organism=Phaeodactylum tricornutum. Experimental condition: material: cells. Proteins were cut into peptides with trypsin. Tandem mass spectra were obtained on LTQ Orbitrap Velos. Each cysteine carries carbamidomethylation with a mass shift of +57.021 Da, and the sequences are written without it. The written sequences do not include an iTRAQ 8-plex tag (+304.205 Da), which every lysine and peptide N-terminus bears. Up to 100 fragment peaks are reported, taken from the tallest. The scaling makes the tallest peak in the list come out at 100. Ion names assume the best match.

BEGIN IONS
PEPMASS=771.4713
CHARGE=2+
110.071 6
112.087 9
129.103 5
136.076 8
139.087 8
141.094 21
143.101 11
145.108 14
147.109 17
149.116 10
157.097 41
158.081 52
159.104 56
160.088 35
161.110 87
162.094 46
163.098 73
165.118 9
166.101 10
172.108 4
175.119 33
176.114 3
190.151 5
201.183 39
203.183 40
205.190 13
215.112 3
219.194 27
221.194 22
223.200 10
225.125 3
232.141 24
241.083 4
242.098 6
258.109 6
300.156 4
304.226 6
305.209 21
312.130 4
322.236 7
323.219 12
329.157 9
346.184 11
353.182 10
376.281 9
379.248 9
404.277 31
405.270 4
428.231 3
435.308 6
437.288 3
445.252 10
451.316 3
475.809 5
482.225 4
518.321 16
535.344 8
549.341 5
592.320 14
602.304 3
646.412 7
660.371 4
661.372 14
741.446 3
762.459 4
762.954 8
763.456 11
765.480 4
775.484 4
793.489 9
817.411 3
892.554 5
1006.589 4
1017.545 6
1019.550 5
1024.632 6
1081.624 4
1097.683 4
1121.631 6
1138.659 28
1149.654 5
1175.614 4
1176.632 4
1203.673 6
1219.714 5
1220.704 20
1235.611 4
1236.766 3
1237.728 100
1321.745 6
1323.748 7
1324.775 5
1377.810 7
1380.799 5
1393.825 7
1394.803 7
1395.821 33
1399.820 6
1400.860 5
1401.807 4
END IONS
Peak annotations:
| m/z | ion |
|---|---|
| 175.12 | y1 |
| 404.28 | b1 |
| 1138.66 | y7 |
| 232.14 | y2 |
| 518.32 | b2 |
| 592.32 | y5 |
| 346.18 | y3 |
| 763.46 | prec-NH3++ iso1 |
| 445.25 | y4 |
| 329.16 | y3-NH3 |
| 112.09 | immonium R-NH3 |
| 376.28 | a1 |
| 762.95 | prec-NH3++ |
| 1121.63 | y7-NH3 |
| 1024.63 | y6 |
| 549.34 | b4++ |
| 1097.68 | b4 |
| 762.46 | prec-H2O++ |
| 215.11 | y2-NH3 |
| 428.23 | y4-NH3 |
Proposed sequence: VNKFVNGR
Assignment confidence: 0.99
Calculated mass: 1540.9299 Da | Share of listed intensity explained: 18% | Backbone bonds with an ion: 7 of 7 | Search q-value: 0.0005 | Protein match: 60S ribosomal protein L21 (PTTT1_LOCUS7549, A0A8J9S110) | Location: 76-83 | Organism: Phaeodactylum tricornutum | Residues whose order the peaks leave open: none